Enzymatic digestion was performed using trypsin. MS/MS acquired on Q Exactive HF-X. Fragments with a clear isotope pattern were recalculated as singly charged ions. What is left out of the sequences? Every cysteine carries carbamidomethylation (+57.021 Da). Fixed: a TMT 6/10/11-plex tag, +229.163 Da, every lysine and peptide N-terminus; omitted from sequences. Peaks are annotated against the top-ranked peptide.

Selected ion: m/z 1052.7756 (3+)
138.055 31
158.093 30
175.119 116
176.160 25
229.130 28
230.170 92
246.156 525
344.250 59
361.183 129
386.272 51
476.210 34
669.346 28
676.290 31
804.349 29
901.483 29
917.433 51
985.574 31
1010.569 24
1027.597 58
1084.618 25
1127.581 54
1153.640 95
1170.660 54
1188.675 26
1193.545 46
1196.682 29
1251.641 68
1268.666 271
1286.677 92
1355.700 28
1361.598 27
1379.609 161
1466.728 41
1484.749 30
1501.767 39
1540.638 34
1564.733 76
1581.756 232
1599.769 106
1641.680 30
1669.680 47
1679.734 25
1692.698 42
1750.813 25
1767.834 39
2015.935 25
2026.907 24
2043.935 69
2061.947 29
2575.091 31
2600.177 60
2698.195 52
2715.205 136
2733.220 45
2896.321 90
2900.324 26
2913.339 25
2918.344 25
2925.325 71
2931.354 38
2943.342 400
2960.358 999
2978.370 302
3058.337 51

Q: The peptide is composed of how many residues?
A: 26 amino acid residues.

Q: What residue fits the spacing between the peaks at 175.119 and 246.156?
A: The spacing of 71.037 matches alanine (A), whose residue mass is 71.037.

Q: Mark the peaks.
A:
* 175.119 = y1
* 246.156 = y2
* 361.183 = y3
* 476.210 = y4
* 676.290 = y6
* 804.349 = y7
* 917.433 = y8
* 1193.545 = y10
* 1379.609 = y12
* 386.272 = b1
* 1027.597 = b8
* 1084.618 = b9
* 158.093 = y1-NH3
* 229.130 = y2-NH3
* 1361.598 = y12-H2O
* 1692.698 = y15-H3PO4
* 1010.569 = b8-NH3
* 1153.640 = b10-H3PO4
* 1268.666 = b11-H3PO4
* 1679.734 = b14-H3PO4
* 230.170 = cleaved tag

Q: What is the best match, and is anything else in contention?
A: RGAASQARGS[Phospho]DS[Phospho]EDGEFEIQAEDDAR (99%)

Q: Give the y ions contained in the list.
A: y1, y2, y3, y4, y6, y7, y8, y10 and y12.

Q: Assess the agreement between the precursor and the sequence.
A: The error is +0.5 ppm, given a calculated m/z of 1052.7750.

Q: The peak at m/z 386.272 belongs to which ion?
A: m/z 386.272 corresponds to b1, i.e. the first residue (R), charge 1+.

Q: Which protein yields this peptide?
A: ATP-dependent RNA helicase DDX54 (DDX54, Q8TDD1), residues 30 to 55.